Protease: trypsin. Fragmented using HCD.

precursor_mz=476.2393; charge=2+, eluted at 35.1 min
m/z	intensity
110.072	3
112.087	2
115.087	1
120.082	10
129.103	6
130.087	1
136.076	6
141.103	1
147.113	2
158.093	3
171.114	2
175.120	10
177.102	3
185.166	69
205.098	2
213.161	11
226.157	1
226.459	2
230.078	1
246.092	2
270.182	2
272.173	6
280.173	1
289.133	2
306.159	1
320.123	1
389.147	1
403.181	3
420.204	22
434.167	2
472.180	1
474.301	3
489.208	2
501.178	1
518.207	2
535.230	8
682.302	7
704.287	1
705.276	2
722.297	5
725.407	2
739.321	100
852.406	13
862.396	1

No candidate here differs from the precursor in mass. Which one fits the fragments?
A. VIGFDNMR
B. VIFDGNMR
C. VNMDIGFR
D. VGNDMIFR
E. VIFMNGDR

Chosen: A (VIGFDNMR).

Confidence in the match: very strong, 99%
Annotation: 112.087 Imm-R-NH3; 120.082 Imm-F; 158.093 y1-NH3+; 171.114 IG internal; 175.120 y1+; 177.102 GF-CO internal; 185.166 a2+; 205.098 GF internal; 213.161 b2+; 230.078 DN internal; 246.092 NM internal; 270.182 b3+; 289.133 y2-NH3+; 306.159 y2+; 320.123 GFD internal; 403.181 y3-NH3+; 420.204 y3+; 434.167 GFDN internal; 518.207 y4-NH3+; 535.230 y4+; 682.302 y5+; 722.297 y6-NH3+; 739.321 y6+; 852.406 y7+